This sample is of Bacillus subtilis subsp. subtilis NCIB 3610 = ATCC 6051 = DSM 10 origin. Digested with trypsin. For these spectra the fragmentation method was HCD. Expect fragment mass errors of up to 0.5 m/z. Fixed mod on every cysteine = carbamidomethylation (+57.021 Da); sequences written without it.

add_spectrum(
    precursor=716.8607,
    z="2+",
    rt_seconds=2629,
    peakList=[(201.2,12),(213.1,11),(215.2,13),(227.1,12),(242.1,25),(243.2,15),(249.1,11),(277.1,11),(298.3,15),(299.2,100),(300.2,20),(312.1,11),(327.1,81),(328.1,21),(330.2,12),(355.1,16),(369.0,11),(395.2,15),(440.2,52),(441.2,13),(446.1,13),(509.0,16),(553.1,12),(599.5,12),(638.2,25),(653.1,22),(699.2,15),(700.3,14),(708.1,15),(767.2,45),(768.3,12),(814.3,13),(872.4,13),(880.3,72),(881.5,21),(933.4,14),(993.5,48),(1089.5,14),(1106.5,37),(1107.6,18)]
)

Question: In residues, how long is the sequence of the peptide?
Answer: The peptide has 11 residues.

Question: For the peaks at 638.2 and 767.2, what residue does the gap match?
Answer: Here the gap is 129.0, a match for glutamate (E) with its residue mass of 129.0.

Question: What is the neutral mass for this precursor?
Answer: Using (m/z − 1.00728) × 2, the mass is 1431.707 Da.

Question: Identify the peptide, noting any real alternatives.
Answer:
1. YYLLIEENGYR | 99%

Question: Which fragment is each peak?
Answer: 299.2 a2, 327.1 b2, 395.2 y3, 440.2 b3, 441.2 b3 isotope, 638.2 y5, 708.1 prec-H2O^2, 767.2 y6, 768.3 y6 isotope, 880.3 y7, 881.5 y7 isotope, 993.5 y8, 1089.5 y9-NH3, 1106.5 y9, 1107.6 y9 isotope

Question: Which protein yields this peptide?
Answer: HTH DNA-binding protein (zpcW, S5DQ32), residues 24 to 34.

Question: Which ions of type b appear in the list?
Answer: b2 and b3.

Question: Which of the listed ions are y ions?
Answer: y3, y5, y6, y7, y8 and y9.

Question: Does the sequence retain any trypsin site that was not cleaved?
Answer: Count: 0.